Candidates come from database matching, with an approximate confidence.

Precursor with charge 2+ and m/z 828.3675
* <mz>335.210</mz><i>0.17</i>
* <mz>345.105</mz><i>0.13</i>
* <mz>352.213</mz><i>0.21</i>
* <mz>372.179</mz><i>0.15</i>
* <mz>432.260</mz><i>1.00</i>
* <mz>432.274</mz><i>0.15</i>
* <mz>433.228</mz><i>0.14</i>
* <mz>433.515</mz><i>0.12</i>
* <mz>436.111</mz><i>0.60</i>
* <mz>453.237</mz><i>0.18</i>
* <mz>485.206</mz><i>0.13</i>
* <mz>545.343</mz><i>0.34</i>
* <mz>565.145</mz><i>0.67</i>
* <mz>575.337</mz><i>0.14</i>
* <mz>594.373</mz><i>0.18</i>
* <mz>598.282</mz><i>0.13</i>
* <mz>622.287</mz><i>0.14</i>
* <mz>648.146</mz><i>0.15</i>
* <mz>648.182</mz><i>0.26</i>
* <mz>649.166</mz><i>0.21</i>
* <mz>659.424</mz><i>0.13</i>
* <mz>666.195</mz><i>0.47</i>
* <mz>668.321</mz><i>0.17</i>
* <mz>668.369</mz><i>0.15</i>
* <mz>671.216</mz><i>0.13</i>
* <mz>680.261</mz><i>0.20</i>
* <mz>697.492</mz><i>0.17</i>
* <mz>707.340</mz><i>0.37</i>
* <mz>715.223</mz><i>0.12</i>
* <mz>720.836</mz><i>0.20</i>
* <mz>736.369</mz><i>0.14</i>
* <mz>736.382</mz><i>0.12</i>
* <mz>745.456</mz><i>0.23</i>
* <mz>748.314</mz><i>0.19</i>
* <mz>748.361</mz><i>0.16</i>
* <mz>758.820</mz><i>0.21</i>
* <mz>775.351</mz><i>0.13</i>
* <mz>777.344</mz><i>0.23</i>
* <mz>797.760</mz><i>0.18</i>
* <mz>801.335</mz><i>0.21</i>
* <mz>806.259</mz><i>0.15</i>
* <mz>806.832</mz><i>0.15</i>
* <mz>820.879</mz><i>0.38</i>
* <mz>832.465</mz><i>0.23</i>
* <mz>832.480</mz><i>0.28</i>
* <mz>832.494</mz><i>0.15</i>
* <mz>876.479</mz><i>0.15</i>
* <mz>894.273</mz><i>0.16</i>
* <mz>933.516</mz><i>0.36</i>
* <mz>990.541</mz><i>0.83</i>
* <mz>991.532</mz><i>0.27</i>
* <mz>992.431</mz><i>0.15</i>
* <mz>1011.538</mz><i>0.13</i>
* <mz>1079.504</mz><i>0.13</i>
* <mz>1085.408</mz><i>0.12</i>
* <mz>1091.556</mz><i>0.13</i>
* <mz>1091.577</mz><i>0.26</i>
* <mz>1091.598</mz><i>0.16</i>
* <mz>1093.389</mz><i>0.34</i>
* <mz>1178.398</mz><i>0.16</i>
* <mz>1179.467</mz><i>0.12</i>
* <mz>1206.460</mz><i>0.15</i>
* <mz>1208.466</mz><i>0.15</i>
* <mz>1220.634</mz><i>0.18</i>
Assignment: C(+57.02)C(+57.02)DETGTSSLLPTSK
Certainty: very high, 99%
Modifications: carbamidomethylation on C1 and carbamidomethylation on C2
Bonds covered: 7 of 14
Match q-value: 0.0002
Protein: Acrosomal protein KIAA1210 (Kiaa1210, E9Q0C6)
Residues whose order the peaks leave open: C2-D3, S9-K15
Ions assigned:
  745.46 y7
  832.48 y8
  933.52 y9
  990.54 y10
  1091.60 y11
  1220.63 y12
  748.36 y14(2+)
  565.15 b4
  666.20 b5
  648.18 b5-H2O
  806.26 b7-H2O
  1093.39 b10-H2O
  1206.46 b11-H2O

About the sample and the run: The specimen is from Mus musculus. Conditions of this sample: method: nanoLC-MS/MS, timsTOF Pro. The proteins underwent trypsin digestion.